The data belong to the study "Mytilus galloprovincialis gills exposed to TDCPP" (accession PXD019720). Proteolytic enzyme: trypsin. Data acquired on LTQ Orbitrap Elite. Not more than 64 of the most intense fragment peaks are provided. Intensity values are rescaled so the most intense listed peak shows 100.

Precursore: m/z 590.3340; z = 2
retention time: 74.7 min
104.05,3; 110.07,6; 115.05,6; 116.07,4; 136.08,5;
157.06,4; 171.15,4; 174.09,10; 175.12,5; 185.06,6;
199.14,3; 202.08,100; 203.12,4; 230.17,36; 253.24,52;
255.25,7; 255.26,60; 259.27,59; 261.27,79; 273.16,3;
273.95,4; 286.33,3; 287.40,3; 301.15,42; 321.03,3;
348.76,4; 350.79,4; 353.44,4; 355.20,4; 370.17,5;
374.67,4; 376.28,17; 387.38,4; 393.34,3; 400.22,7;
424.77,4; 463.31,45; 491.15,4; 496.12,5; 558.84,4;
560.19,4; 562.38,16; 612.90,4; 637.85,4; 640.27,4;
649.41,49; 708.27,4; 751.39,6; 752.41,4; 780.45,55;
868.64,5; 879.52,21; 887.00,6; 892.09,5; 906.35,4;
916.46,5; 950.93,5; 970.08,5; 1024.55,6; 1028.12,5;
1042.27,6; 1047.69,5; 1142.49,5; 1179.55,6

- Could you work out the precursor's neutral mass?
  A neutral mass of 1178.653 Da follows from (m/z − 1.00728) × 2.

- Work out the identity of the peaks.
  {"b2": 202.08, "y5": 780.45, "y4": 649.41, "y2": 463.31, "b3": 301.15, "intact tag": 230.17, "y6": 879.52, "y1": 376.28, "y3": 562.38, "a2": 174.09, "b4": 400.22, "b2-NH3": 185.06, "int VV-CO": 171.15, "int VV": 199.14, "a3": 273.16, "imm(M)": 104.05}

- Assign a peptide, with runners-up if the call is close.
  - SNVVMSVSK[+229.1629] [almost certain, 99%]

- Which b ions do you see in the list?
  b2, b3 and b4.

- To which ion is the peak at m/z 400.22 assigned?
  m/z 400.22 is identified as b4, representing the first 4 residues (SNVV), charge 1+.